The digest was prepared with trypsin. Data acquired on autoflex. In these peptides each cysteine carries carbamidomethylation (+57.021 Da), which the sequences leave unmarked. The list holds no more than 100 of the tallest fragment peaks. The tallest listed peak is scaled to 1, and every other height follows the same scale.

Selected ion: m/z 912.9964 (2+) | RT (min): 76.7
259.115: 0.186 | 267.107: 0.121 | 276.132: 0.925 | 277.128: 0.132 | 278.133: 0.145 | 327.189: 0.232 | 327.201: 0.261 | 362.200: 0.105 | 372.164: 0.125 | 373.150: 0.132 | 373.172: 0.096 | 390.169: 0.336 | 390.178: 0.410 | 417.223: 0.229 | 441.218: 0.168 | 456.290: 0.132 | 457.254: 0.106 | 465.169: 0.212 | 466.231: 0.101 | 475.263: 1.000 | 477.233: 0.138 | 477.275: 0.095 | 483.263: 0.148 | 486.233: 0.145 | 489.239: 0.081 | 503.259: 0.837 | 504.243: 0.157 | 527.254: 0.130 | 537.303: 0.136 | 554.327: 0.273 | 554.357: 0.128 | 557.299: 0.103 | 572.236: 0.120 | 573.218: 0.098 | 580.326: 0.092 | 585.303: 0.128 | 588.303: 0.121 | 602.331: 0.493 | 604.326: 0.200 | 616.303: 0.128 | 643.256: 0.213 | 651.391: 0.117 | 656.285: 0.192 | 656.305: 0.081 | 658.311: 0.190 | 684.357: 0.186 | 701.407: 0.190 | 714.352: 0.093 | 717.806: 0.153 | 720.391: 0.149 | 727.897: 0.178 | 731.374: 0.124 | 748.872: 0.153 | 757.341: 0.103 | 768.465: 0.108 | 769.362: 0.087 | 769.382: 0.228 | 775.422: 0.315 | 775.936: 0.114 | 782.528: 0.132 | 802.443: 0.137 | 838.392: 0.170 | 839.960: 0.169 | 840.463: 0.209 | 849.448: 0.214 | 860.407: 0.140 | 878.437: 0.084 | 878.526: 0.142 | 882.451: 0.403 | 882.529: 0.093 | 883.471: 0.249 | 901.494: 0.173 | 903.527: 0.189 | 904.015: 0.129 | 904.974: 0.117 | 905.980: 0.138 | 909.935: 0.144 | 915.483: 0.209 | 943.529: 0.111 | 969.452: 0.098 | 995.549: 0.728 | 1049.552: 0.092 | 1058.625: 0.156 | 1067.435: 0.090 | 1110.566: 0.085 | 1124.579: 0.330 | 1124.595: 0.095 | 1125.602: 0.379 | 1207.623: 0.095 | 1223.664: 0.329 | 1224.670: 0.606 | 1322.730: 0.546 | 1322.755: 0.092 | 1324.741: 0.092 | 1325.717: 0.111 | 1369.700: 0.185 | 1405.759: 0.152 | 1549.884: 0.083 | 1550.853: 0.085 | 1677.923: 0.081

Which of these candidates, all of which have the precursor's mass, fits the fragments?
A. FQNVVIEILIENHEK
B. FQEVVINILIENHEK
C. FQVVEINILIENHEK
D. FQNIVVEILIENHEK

Choose D, FQNIVVEILIENHEK. In terms of matched b and y ions, the counts are 16 for A, 12 for B, 11 for C and 18 for D.

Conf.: 0.99
Marked peaks:
475.263,a4
276.132,b2
503.259,b4
995.549,y8
1322.730,y11
602.331,b5
390.178,b3
882.451,y7
1223.664,y10
775.422,b13^2
327.201,int. NIV
769.382,y6
840.463,b14^2 iso1
701.407,b6
839.960,b14^2
486.233,b4-NH3
373.150,b3-NH3
527.254,y4
585.303,b5-NH3
372.164,b3-H2O
943.529,b8
1124.595,y9
1549.884,y13
656.305,y5
1677.923,y14